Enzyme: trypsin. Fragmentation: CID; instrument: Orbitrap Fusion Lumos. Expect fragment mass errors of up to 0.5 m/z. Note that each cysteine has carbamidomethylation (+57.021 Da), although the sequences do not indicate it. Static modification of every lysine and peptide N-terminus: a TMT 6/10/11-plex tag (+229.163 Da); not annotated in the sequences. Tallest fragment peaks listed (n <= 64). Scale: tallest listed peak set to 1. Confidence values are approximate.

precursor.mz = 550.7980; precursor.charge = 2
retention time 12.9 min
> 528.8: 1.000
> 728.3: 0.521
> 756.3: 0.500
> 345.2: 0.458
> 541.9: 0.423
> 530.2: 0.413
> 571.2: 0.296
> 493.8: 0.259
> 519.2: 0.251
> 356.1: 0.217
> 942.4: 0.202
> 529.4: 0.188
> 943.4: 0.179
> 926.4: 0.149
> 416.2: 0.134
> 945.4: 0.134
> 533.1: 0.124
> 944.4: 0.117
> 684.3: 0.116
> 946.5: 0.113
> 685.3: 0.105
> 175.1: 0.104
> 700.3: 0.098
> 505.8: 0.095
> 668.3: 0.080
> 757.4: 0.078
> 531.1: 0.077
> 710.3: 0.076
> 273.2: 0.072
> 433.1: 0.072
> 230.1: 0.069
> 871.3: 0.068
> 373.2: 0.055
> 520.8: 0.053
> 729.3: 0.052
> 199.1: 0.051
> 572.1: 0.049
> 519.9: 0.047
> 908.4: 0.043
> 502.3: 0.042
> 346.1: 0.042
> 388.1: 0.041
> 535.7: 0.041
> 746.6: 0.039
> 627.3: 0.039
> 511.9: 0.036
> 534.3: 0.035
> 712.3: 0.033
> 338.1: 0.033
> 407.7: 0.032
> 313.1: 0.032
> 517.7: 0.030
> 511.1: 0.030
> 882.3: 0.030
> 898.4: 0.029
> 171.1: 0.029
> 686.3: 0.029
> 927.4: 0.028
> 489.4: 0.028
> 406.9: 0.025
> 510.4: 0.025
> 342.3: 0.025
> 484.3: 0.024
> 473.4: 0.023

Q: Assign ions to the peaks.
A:
175.1	y1 +R
373.2	y3 +PT
571.2	y5 +PT
685.3	y6 +N
756.3	y7 +A
345.2	b1 +D
416.2	b2 +A
530.2	b3 +N
627.3	b4 +P
728.3	b5 +T
926.4	b7 +PT
356.1	y3-NH3
668.3	y6-NH3
710.3	b5-H2O
908.4	b7-H2O
388.1	a2
502.3	a3
700.3	a5
541.9	p-H2O^2
531.1	b3 M+1
572.1	y5 M+1
686.3	y6 M+1
729.3	b5 M+1
757.4	y7 M+1
927.4	b7 M+1

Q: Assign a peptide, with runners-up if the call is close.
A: DANPTPTR [0.98]

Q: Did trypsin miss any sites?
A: Count: 0.